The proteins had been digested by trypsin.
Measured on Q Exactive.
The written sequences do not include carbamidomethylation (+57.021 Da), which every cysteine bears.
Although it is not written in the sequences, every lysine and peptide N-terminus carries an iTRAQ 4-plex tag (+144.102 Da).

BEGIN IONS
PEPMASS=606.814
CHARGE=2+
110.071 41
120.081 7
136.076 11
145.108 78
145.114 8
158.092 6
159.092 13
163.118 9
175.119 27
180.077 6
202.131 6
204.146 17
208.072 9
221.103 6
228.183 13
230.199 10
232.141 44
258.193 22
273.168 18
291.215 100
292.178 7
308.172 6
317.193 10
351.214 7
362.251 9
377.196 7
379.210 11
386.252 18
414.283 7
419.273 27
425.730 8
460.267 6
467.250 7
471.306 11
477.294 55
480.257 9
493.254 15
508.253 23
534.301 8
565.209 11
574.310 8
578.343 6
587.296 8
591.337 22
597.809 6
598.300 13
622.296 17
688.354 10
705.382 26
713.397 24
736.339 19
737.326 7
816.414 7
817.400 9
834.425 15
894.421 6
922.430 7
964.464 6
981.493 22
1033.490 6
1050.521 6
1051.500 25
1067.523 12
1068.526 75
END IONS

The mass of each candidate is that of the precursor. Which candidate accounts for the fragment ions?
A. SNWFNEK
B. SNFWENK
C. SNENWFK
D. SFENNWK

SFENNWK, labeled D. In terms of matched b and y ions, the counts are 5 for A, 6 for B, 4 for C and 11 for D.

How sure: 0.99
Assigned peaks:
Imm-F: 120.081
tag ion: 145.108
Imm-W: 159.092
a(1): 204.146
b(1): 232.141
y(1): 291.215
a(2): 351.214
b(2): 379.210
y(2)-NH3: 460.267
y(2): 477.294
a(3): 480.257
b(3): 508.253
y(3)-NH3: 574.310
y(3): 591.337
precursor-H2O 2+: 597.809
precursor-NH3 2+: 598.300
b(4): 622.296
y(4)-NH3: 688.354
y(4): 705.382
b(5): 736.339
y(5)-H2O: 816.414
y(5)-NH3: 817.400
y(5): 834.425
y(6)-NH3: 964.464
y(6): 981.493